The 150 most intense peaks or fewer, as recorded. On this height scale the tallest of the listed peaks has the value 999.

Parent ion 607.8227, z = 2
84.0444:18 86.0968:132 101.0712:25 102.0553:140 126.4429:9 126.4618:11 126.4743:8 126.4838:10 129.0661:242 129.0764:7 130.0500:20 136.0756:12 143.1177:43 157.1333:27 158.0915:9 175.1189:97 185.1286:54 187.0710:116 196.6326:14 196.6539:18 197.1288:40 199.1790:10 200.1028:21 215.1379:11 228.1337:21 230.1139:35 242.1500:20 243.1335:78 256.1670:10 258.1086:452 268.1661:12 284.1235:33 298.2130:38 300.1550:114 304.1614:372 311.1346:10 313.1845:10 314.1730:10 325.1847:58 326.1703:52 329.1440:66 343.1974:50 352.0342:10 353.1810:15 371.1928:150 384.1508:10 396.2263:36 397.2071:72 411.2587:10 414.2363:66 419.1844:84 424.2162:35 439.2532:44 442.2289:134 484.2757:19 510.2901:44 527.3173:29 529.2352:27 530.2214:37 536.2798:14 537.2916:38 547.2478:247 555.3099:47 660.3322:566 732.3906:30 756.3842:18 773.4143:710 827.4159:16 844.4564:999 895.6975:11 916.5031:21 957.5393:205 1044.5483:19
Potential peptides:
  AGELALLQDER | 0.99
Modified residues: none; Chemical formula: C51H87N15O19; Precursor mass error: +0.5 ppm; Explained intensity: 86%; Source protein: Sec39 domain-containing protein (SMACR_04042, A0A8S8ZZ44); Residues: 437-447; Residues whose order the peaks leave open: A1-G2
Peak identities: 84.04 [immonium E-H2O]; 86.10 [immonium L/I]; 101.07 [a2]; 102.06 [immonium E]; 129.07 [b2]; 157.13 [int(LA-CO)]; 158.09 [y1-NH3]; 175.12 [y1]; 185.13 [int(LA)]; 187.07 [int(GE)]; 215.14 [int(EL-CO)]; 230.11 [a3]; 242.15 [int(LQ)]; 243.13 [int(EL)]; 258.11 [b3]; 298.21 [int(LAL)]; 300.16 [int(GEL)]; 304.16 [y2]; 314.17 [int(ELA)]; 343.20 [a4]; 353.18 [b4-H2O]; 371.19 [b4]; 414.24 [a5]; 419.18 [y3]; 424.22 [b5-H2O]; 442.23 [b5]; 527.32 [a6]; 529.24 [y4-H2O]; 530.22 [y4-NH3]; 547.25 [y4]; 555.31 [b6]; 660.33 [y5]; 756.38 [y6-NH3]; 773.41 [y6]; 844.46 [y7]; 957.54 [y8]

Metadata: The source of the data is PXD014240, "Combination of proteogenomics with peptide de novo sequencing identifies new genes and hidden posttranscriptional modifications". The specimen is from Sordaria macrospora. Sample conditions: strain: R19027 (wild type); genotype: wild type; genome: PRJNA391581; material: mycelium; time: 7 days; medium: BMM liquid medium; method: trypsin digestion, pH 8. The sample was digested using trypsin.